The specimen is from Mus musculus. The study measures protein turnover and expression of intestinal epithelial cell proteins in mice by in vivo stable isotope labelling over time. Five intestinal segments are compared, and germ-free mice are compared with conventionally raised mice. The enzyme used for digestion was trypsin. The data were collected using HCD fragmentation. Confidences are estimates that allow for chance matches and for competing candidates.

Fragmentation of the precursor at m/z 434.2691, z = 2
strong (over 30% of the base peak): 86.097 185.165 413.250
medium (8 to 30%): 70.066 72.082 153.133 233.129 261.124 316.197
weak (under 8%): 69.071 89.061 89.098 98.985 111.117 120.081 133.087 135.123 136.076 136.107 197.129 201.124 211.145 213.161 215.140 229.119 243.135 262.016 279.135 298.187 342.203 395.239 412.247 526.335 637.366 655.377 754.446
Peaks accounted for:
- y_1, 153.133
- y_2, 316.197
- y_3, 413.250
- y_4, 526.335
- y_5, 655.377
- y_6, 754.446
- b_2, 213.161
- b_3, 342.203
- y_1-H2O, 135.123
- y_1-NH3, 136.107
- y_2-H2O, 298.187
- y_3-H2O, 395.239
- y_5-H2O, 637.366
- a_2, 185.165
- internal VE-CO, 201.124
- internal IP, 211.145
- internal EI-CO, 215.140
- internal VE, 229.119
- internal PY-CO, 233.129
- internal EI, 243.135
- internal PY, 261.124
- Imm-P, 70.066
- Imm-V, 72.082
- Imm-L/I, 86.097
- Imm-Y, 136.076
Proposed sequence: IVEIPYK(+6.02), 0.99
Backbone bonds with an ion: 6 of 6
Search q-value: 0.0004
Order not fixed by the main ion series: none